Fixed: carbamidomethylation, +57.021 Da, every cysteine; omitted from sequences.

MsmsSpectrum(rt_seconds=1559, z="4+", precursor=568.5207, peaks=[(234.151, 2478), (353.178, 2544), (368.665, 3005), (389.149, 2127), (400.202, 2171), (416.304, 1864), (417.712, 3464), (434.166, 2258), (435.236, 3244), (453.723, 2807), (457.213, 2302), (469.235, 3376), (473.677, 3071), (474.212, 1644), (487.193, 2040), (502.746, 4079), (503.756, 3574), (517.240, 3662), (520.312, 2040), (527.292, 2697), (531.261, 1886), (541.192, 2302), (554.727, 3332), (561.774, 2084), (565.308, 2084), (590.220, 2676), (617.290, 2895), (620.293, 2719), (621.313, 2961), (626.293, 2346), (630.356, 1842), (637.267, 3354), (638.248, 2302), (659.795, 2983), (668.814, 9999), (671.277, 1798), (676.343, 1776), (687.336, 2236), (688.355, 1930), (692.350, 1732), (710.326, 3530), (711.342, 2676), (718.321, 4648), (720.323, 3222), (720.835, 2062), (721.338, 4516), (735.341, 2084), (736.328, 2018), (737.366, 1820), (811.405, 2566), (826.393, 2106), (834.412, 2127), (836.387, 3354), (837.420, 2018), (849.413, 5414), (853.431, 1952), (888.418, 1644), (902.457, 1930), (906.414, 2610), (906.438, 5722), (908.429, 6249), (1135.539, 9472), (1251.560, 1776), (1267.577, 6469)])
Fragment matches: [(435.236, "y3 +KCK"), (621.313, "y5 +AD"), (736.328, "y6 +D"), (368.665, "y6^2"), (849.413, "y7 +L"), (906.438, "y8 +G"), (453.723, "y8^2"), (668.814, "y12^2"), (517.240, "b4"), (687.336, "b6 +IG"), (834.412, "b7 +F"), (417.712, "b7^2"), (718.321, "y6-H2O"), (888.418, "y8-H2O"), (659.795, "y12-H2O^2"), (710.326, "y13-H2O^2"), (502.746, "b9-H2O^2"), (531.261, "internal CKEI")]
Matches: {"VCKEIGFTSEDVGLDADKCK": "90%"}
Modified residues: only the fixed ones
Elemental formula: C95H155N25O35S2
Calculated monoisotopic mass: 2270.0559 Da
Precursor error: -1.0 ppm
Explained intensity: 34%
Backbone bonds with an ion: 9 of 19
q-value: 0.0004
From protein: S-adenosylmethionine synthase (METM, A8HYU5)
Protein positions: 75-94
Order not shown by the fragments: V1-E4, I5-G6, S9-V12, A16-D17, K18-K20

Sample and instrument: Source organism: Chlamydomonas reinhardtii. Conditions of this sample: material: purified mitochondria; extract: immunoprecipitation eluate. Protease: trypsin. The peptides were measured on Q Exactive.